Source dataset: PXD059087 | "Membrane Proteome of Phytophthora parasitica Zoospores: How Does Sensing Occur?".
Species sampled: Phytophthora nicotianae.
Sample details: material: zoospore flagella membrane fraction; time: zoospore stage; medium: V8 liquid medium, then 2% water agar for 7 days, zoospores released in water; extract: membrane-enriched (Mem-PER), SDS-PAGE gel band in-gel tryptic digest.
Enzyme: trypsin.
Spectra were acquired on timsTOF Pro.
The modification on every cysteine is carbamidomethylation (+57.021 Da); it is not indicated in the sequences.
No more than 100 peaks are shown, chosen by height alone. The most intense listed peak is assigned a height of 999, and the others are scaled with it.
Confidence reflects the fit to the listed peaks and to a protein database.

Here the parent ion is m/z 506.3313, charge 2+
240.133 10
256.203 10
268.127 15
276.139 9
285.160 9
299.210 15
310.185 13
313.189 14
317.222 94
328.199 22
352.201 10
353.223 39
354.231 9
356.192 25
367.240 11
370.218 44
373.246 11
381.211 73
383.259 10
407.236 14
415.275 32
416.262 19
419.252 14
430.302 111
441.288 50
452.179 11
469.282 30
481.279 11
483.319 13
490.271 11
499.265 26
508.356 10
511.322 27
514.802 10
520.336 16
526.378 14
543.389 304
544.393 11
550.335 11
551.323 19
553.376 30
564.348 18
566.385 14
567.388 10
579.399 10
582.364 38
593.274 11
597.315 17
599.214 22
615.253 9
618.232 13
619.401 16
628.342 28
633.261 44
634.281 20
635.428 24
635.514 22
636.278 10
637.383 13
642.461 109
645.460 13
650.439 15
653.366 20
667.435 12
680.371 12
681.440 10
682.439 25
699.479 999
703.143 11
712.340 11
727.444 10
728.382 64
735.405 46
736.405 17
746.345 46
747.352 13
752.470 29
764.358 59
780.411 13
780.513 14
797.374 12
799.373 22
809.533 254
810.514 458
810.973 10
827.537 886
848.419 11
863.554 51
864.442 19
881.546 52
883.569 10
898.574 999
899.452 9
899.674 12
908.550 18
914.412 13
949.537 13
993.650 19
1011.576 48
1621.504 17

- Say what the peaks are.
  317.222 [y3] | 430.302 [y4] | 543.389 [y5] | 642.461 [y6] | 699.479 [y7] | 827.537 [y8] | 898.574 [y9] | 313.189 [b3] | 469.282 [b5] | 582.364 [b6] | 752.470 [b8] | 299.210 [y3-H2O] | 810.514 [y8-NH3] | 881.546 [y9-NH3] | 352.201 [b4-H2O] | 564.348 [b6-H2O] | 356.192 [AQGV internal] | 544.393 [y5 isotope]

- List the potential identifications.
  IAQGVLLGLK (confidence 99%)

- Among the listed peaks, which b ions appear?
  b3, b5, b6 and b8.